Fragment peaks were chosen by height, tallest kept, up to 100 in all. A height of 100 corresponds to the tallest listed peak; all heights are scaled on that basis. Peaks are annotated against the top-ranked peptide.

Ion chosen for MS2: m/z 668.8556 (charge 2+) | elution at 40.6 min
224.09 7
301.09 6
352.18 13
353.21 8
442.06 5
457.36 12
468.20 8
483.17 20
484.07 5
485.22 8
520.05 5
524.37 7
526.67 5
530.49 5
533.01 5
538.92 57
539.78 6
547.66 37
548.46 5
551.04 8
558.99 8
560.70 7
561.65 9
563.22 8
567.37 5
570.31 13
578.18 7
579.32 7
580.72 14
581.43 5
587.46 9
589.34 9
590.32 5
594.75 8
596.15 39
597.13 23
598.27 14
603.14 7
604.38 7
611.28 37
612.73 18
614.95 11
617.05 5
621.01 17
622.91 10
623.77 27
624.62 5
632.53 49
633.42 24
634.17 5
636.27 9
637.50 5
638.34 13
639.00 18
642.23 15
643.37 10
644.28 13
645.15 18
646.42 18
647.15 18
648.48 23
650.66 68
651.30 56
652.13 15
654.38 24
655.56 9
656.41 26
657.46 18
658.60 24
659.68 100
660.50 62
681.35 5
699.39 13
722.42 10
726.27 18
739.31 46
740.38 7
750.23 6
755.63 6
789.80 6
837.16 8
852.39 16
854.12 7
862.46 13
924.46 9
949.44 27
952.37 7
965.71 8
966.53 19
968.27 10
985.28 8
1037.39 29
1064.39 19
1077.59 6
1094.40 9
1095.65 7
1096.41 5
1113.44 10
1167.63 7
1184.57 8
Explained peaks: y8 (966.53) | y11²⁺ +SAP (611.28) | b9 (952.37) | b7-H2O (722.42) | precursor-H2O²⁺ (659.68)
Peptide matches: {"DSAPVRNPDPLR": "probable"}
Modifications: none
Precursor mass error: +5.3 ppm
Matched intensity: 11%
Bond coverage: 3 of 11
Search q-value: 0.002
Precursor neutral mass: 1335.697 Da
Residues the ladder does not order: S2-P4, V5-D9, P10-R12

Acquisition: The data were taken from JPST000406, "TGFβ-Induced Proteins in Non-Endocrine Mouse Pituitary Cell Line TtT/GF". Taxonomy: Mus musculus. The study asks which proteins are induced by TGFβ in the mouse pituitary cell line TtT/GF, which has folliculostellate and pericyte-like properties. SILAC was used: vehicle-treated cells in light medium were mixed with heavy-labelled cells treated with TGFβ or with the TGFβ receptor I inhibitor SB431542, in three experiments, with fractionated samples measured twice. Sample conditions: strain: TtT/GF; material: cultured cells; silac mix: vehicle (light) and SB431542 TGFβ receptor I inhibitor (heavy); fraction: fraction 13. Proteins were proteolysed with trypsin. Measured on LTQ Orbitrap. Fragment m/z values are accurate only to about 0.5.